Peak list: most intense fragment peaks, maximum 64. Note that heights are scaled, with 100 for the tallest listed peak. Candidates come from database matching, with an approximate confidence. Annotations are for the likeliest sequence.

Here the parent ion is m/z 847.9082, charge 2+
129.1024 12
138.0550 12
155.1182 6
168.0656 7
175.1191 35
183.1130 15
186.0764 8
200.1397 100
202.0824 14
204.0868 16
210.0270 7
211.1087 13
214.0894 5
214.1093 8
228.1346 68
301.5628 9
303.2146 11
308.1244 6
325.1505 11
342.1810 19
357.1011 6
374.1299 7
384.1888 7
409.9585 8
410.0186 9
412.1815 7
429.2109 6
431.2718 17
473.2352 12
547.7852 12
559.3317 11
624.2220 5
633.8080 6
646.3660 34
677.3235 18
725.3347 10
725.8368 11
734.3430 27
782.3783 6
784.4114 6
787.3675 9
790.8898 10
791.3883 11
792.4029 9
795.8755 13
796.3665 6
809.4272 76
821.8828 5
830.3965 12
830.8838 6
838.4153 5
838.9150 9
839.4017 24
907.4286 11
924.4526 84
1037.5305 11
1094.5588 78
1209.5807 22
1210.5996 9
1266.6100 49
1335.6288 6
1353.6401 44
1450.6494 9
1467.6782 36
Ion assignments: 175.1191 -> y1 +R | 303.2146 -> y2 +K | 431.2718 -> y3 +Q | 559.3317 -> y4 +Q | 646.3660 -> y5 +S | 809.4272 -> y6 +Y | 924.4526 -> y7 +D | 1037.5305 -> y8 +I | 1094.5588 -> y9 +G | 547.7852 -> y9 2+ | 1209.5807 -> y10 +D | 1266.6100 -> y11 +G | 633.8080 -> y11 2+ | 1353.6401 -> y12 +S | 677.3235 -> y12 2+ | 1467.6782 -> y13 +N | 734.3430 -> y13 2+ | 790.8898 -> y14 2+ +L | 228.1346 -> b2 +NL | 342.1810 -> b3 +N | 429.2109 -> b4 +S | 792.4029 -> y6-NH3 | 907.4286 -> y7-NH3 | 1335.6288 -> y12-H2O | 1450.6494 -> y13-NH3 | 725.3347 -> y13-H2O 2+ | 725.8368 -> y13-NH3 2+ | 782.3783 -> y14-NH3 2+ | 211.1087 -> b2-NH3 | 325.1505 -> b3-NH3 | 412.1815 -> b4-NH3 | 200.1397 -> a2 | 839.4017 -> p-NH3 2+ | 202.0824 -> NS internal | 374.1299 -> NSGD internal | 791.3883 -> y14 2+ iso1
Interpretation: NLNSGDGIDYSQQKR
Confidence in the match: very high, 99%
PTMs: none; Precursor error: -0.1 ppm; Share of listed intensity explained: 79%; Protein: Uncharacterized protein (DPMN_046564, A0A9D4D832); Position in protein: 192-206; Precursor neutral mass: 1693.802 Da; Residues whose order the peaks leave open: none

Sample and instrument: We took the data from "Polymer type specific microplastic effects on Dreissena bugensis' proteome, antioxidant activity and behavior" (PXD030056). The specimen is from Dreissena rostriformis bugensis. Quagga mussels (Dreissena bugensis) were exposed for nine days to microplastic particles of polyamide, polyethylene terephthalate, polystyrene or polylactic acid, or to ground mussel shell as a natural particle control. Behaviour, antioxidant enzyme activity and the digestive gland proteome were compared between exposure groups. Sample conditions: material: digestive gland. Proteins were proteolysed with trypsin. Instrument = Q Exactive HF-X.